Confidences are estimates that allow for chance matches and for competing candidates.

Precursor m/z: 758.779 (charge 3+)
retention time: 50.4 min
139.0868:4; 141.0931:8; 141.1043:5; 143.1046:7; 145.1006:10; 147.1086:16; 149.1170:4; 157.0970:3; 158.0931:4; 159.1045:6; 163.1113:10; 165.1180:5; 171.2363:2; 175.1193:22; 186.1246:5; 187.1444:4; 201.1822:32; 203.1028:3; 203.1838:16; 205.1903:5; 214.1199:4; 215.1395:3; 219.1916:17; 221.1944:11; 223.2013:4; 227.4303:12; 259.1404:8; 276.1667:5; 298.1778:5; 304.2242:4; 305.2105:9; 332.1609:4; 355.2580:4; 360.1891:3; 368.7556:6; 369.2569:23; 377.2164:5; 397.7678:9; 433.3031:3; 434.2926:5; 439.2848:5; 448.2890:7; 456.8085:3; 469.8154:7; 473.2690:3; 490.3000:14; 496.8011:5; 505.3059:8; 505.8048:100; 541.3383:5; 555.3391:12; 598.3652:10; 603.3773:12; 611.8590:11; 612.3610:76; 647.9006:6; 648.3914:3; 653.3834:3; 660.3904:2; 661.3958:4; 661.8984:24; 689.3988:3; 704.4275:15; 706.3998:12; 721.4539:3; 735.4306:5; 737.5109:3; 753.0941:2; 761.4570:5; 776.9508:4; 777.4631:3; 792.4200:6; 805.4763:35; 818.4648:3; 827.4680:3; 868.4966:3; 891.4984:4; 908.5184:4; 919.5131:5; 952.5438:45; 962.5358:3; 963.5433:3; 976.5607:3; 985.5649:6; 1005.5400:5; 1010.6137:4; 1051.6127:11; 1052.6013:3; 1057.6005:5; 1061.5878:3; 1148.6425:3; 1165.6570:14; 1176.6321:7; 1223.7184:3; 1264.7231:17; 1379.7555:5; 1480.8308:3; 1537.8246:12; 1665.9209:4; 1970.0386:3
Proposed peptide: [+304.2054]-K[+304.2054]GTDVNVFTTILTTR
How sure: 99%
Calculated mass: 2273.3205 Da; Bond coverage: 14 of 14; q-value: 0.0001; Observed mass: 2273.315 Da
Marked peaks: 158.0931 y1-NH3, 175.1193 y1, 186.1246 int(VN-CO), 187.1444 int(TI-CO), 203.1028 int(TT), 214.1199 int(VN), 215.1395 int(TI), 259.1404 y2-NH3, 276.1667 y2, 305.2105 whole tag, 360.1891 y3-NH3, 369.2569 b1++, 377.2164 y3, 397.7678 b2++, 439.2848 b3-H2O++, 448.2890 b3++, 473.2690 y4-NH3, 490.3000 y4, 496.8011 b4-H2O++, 505.8048 b4++, 555.3391 b5++, 603.3773 y5, 612.3610 b6++, 653.3834 b7-NH3++, 661.8984 b7++, 704.4275 y6, 735.4306 b8++, 737.5109 b1, 753.0941 p-NH3+++, 776.9508 b9-H2O++, 805.4763 y7, 827.4680 b10-H2O++, 952.5438 y8, 1010.6137 b4, 1051.6127 y9, 1148.6425 y10-NH3, 1165.6570 y10, 1223.7184 b6, 1264.7231 y11, 1379.7555 y12, 1537.8246 y14

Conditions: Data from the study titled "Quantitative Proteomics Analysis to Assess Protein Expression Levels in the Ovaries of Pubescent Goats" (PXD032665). Derived from Capra hircus. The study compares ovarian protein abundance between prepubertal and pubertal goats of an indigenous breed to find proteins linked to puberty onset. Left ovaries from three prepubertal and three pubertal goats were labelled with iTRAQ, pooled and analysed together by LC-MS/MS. The sample: strain: Anhui white goat; material: ovary; itraq mix: prepubertal and pubertal ovaries. Digest: trypsin. Instrument for these spectra: Q Exactive HF.